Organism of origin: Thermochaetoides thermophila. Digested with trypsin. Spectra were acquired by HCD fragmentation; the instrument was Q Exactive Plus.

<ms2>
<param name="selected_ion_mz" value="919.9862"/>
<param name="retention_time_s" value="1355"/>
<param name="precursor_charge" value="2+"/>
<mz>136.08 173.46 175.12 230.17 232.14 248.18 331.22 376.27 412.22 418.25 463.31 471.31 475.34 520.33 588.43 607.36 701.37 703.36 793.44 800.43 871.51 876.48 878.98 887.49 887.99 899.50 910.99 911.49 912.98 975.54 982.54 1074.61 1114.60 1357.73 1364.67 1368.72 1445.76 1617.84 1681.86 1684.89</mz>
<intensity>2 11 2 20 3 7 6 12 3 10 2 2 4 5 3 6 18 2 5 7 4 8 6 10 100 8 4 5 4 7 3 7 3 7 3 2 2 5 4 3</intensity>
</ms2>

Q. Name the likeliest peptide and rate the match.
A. [+229.1629]-TSPADVVM[+15.9949]WSGSK[+229.1629] - 99%

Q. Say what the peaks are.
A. 230.17 = cleaved tag; 331.22 = b1+; 376.27 = y1+; 418.25 = b2+; 463.31 = y2+; 520.33 = y3+; 607.36 = y4+; 701.37 = b5+; 793.44 = y5+; 800.43 = b6+; 871.51 = a7+; 876.48 = y6-CH4SO+; 887.99 = p-CH4SO++; 899.50 = b7+; 975.54 = y7-CH4SO+; 982.54 = b8-CH4SO+; 1074.61 = y8-CH4SO+; 1357.73 = y11-CH4SO+